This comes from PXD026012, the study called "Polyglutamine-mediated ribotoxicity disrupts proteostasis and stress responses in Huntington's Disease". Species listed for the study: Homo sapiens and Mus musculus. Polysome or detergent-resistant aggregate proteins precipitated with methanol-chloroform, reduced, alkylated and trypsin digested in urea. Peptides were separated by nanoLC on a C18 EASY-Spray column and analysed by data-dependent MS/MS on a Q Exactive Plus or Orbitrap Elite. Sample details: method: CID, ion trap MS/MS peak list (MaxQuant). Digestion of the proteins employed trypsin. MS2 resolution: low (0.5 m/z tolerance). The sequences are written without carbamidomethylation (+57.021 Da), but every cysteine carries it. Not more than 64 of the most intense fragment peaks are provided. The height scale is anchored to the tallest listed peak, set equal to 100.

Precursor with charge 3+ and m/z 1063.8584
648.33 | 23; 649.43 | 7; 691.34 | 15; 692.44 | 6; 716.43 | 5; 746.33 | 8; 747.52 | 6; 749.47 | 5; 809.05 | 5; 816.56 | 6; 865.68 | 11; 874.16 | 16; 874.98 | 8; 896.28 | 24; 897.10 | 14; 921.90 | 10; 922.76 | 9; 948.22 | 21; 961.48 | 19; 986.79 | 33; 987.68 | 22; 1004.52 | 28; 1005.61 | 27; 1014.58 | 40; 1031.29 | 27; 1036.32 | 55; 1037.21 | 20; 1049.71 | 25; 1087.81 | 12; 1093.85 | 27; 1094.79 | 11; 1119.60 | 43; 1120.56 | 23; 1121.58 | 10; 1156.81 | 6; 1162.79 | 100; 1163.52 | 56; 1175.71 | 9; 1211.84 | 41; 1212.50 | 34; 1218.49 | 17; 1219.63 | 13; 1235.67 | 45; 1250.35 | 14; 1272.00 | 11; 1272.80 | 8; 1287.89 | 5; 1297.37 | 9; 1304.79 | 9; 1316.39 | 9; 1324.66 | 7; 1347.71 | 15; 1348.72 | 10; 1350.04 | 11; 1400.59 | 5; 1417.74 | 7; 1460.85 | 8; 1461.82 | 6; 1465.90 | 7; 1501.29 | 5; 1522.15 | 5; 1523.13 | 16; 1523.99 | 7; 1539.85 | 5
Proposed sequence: RDNYVPEVSALDQEIIEVDPDTK[+43.0058]EMLK, toss-up
Neutral mass: 3188.553 Da
Assignments:
1036.32	b_18++
1119.60	y_9+
986.79	b_17++
1004.52	y_8+
1093.85	b_19++
1120.56	y_9+ isotope
648.33	b_5+
1218.49	y_10+
1347.71	y_11+
691.34	y_5+
1250.35	b_22++
1219.63	y_10+ isotope
1272.00	y_22++
865.68	b_15++
921.90	b_16++
1348.72	y_11+ isotope
1460.85	y_12+
649.43	b_5+ isotope
1465.90	b_25++
692.44	y_5+ isotope
1461.82	y_12+ isotope
809.05	b_14++
1522.15	b_26++